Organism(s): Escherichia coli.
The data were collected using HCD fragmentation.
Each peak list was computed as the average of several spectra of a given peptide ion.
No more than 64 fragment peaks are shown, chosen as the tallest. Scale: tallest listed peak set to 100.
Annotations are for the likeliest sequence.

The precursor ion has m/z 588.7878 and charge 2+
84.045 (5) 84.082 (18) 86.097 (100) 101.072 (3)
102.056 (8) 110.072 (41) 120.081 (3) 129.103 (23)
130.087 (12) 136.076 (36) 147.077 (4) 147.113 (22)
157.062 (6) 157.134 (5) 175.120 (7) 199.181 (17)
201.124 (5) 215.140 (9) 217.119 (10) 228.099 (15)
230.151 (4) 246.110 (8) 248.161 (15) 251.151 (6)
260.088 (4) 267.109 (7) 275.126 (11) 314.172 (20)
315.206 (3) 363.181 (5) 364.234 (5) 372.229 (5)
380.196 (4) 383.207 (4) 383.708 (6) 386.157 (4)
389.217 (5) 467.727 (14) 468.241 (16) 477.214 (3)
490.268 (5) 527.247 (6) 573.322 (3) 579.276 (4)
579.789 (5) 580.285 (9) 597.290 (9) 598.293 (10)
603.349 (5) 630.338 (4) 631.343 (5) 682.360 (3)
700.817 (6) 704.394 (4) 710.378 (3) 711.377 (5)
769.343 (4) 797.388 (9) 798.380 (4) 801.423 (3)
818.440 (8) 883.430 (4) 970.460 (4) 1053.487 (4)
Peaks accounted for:
147.113: y1
315.206: y3
372.229: y4
682.360: y6
797.388: y7
467.727: y8++
380.196: b3
129.103: y1-H2O
130.087: y1-NH3
201.124: y2-NH3
477.214: b4-H2O
102.056: a1
215.140: a2
579.789: precursor-H2O++
251.151: int LH
84.045: imm. E-H2O
84.082: imm. K-NH3
86.097: imm. L/I
110.072: imm. H
120.081: imm. F
136.076: imm. Y
798.380: y7 iso1
Peptide: ELHDFYGPAK
Confidence in the match: near certain
Modified residues: none | Formula: C55H77N13O16 | Monoisotopic mass: 1175.5611 Da | Matched intensity: 54% | Backbone bonds with an ion: 6 of 9